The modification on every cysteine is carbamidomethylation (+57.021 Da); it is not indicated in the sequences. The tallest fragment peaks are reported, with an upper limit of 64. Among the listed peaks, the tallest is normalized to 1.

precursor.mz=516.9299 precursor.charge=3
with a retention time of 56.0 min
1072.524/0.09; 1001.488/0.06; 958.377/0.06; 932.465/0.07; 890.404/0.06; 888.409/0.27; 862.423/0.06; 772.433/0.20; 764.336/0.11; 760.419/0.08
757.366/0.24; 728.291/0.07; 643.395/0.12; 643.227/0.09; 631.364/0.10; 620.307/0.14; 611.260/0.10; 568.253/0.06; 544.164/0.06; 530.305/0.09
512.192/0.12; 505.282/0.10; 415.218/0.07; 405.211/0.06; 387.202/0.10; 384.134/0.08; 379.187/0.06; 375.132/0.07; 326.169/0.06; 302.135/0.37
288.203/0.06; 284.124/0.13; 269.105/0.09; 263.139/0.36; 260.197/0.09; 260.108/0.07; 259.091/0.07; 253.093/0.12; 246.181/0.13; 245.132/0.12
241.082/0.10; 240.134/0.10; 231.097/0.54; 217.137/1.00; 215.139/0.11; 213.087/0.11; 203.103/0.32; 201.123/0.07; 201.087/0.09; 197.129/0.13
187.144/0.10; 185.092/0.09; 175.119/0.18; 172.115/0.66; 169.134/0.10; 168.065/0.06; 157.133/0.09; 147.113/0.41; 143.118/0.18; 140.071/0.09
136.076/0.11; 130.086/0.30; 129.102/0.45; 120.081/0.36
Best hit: EKFPDATEEELLK - 99%
Modifications: none | Monoisotopic mass: 1547.7719 Da | Explained intensity: 21% | Bond coverage: 6 of 12 | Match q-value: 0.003 | From protein: Ras GTPase-activating-like protein IQGAP2 (Iqgap2, Q3UQ44) | Precursor neutral mass: 1547.768 Da | Order not fixed by the main ion series: E1-F3, P4-T7
What each peak is: F immonium (120.081), y1-H2O (129.102), y1-NH3 (130.086), y1 (147.113), y3++ (187.144), b2-H2O (240.134), y2 (260.197), b3-H2O (387.202), b3 (405.211), y5 (631.364), y6 (760.419)
Looks chimeric with: MLTEAIMHDCVVK, 3+, precursor 516.25. Ions: b2 (245.132), y2 (246.181), y4 (505.282), y5 (620.307), y6 (757.366), y7 (888.409), y8 (1001.488), y9 (1072.524)

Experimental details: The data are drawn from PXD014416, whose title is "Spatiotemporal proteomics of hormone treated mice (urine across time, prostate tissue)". The sample under study is from Mus musculus. Sample details: material: prostate; treatment: untreated; time: 8 weeks. The digest was prepared with trypsin. Fragment spectra were generated by HCD and measured on Q Exactive.